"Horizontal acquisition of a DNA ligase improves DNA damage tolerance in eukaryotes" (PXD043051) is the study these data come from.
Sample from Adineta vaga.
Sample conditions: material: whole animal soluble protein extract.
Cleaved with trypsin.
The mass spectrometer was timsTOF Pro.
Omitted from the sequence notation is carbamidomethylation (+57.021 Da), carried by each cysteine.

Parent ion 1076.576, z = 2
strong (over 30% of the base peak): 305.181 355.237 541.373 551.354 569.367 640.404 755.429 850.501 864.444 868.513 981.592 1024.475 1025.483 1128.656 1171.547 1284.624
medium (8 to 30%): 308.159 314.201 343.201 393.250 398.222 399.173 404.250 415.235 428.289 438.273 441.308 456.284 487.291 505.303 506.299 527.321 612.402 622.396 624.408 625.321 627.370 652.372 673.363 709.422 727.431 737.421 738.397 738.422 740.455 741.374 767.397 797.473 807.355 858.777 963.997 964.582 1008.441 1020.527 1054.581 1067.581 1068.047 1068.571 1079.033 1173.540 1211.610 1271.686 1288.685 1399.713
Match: LLQTLADLLFCPDFTVASK
Match confidence: 0.99
Modifications: only the fixed ones; Formula: C99H158N22O29S; Share of listed intensity explained: 76%; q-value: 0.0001
Fragment matches:
868.513  b8
864.444  y8
1171.547  y10
755.429  b7
1025.483  y9 13C
1024.475  y9
569.367  b5
640.404  b6
541.373  a5
551.354  b5-18
1284.624  y11
981.592  b9
355.237  b3
850.501  b8-18
305.181  y3
1128.656  b10
438.273  b4-18
652.372  y6
964.582  b9-17
456.284  b4
505.303  y5
1067.581  precursor-18^2
622.396  b6-18
404.250  y4
1288.685  b11
1068.047  precursor-17^2
767.397  y7
727.431  a7
428.289  a4
738.397  b7-17
487.291  y5-18
737.421  b7-18
1271.686  b11-17